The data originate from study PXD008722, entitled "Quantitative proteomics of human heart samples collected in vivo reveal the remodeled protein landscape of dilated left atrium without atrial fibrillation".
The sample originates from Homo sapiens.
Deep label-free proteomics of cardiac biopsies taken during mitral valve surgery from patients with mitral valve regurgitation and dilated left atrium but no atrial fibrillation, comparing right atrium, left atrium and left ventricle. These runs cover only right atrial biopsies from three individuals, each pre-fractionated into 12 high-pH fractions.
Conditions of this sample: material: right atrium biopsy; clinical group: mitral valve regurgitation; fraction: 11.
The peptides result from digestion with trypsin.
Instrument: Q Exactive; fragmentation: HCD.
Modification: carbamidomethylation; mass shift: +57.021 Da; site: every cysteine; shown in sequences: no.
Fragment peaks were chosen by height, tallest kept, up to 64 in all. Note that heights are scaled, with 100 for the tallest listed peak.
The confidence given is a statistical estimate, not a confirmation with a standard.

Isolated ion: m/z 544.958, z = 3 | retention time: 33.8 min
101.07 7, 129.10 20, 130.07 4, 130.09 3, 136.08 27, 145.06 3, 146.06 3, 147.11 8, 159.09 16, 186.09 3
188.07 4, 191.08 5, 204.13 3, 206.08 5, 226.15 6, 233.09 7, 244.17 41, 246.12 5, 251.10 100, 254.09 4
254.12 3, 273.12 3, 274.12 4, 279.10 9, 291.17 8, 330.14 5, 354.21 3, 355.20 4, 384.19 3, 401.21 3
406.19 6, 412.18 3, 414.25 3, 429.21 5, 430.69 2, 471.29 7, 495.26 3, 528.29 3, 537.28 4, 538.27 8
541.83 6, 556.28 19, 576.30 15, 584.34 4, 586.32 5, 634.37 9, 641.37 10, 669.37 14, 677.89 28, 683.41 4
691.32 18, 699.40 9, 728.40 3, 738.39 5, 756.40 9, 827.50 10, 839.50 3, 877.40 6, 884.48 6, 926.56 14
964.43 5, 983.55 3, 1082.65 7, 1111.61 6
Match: DYSGQGVVKLDVQPK
Match confidence: 0.99
Not ruled out: n/a
Mods: none
Formula: C72H117N19O24
Intensity explained: 61%
Bonds covered: 10 of 14
Protein's organism: Homo sapiens
Precursor neutral mass: 1631.852 Da
Annotation: 251.10 (a2), 244.17 (y2), 677.89 (y13 2+), 136.08 (Imm-Y), 129.10 (y1-H2O), 926.56 (y8), 669.37 (y13-NH3 2+), 827.50 (y7), 279.10 (b2), 634.37 (y12 2+), 699.40 (y6), 147.11 (y1), 101.07 (Imm-Q), 471.29 (y4), 1082.65 (y10), 226.15 (y2-H2O), 541.83 (y10 2+), 586.32 (y5), 330.14 (SGQG internal), 355.20 (y3-NH3), 130.09 (y1-NH3), 186.09 (GQ internal), 354.21 (y3-H2O), 273.12 (SGQ internal), 414.25 (y7 2+), 145.06 (SG internal)
Likely also present: NRPTSISWDGLDSGK [z=3] - 204.13 (y2), 291.17 (y3), 406.19 (y4), 556.28 (b5), 576.30 (y6), 691.32 (y7), 756.40 (b7), 877.40 (y8), 964.43 (y9)